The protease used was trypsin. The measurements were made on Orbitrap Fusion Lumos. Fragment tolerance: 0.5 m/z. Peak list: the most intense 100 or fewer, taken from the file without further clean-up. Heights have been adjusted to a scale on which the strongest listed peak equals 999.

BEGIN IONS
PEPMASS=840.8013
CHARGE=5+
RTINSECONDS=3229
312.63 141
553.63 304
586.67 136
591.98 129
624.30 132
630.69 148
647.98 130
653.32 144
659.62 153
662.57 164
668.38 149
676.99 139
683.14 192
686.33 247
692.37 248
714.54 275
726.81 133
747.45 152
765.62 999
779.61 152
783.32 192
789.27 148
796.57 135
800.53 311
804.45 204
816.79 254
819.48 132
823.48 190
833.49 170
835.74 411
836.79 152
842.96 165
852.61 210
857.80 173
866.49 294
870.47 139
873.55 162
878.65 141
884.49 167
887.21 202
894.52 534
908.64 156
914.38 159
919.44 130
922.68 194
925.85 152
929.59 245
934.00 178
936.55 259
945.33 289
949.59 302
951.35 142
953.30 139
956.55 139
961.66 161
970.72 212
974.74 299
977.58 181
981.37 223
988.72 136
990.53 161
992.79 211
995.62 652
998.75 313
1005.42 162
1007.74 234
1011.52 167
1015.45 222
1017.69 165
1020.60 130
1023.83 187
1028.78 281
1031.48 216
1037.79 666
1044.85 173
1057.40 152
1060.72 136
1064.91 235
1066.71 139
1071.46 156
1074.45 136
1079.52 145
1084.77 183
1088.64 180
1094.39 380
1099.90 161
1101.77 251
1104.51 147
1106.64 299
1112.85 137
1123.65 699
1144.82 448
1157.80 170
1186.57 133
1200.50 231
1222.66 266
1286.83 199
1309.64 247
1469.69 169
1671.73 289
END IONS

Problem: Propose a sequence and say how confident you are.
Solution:
1) HSDSSAESKQDSSTKGVASIAIQTISDC(cam)SVQTEPDQLHR | 99%

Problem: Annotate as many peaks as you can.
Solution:
y_6 765.62
y_9 1123.65
b_21^2 1037.79
y_8 995.62
y_7 894.52
b_22^2 1094.39
y_21^3 800.53
y_4 553.63
y_9-NH3 1106.64
b_17^2 866.49
y_14 1671.73
b_7 714.54
y_10 1222.66
y_11 1309.64
b_9 929.59
y_17^2 1007.74
b_8-H2O 783.32
y_8-H2O 977.58
y_12 1469.69
y_19^2 1099.90
y_6-H2O 747.45
b_10 1057.40
y_5 668.38

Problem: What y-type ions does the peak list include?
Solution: y4, y5, y6, y7, y8, y9, y10, y11, y12, y14, y17, y19 and y21.

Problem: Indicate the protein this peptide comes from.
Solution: Protein bassoon isoform X1 (BSN, A0ABM5FKL8), residues 2679 to 2717.

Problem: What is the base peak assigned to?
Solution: For m/z 765.62, the assignment is y_6: the last 6 residues (PDQLHR), charge 1+.

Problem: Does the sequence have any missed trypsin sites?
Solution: Cleavage did not occur after K9 and K15; the total is 2.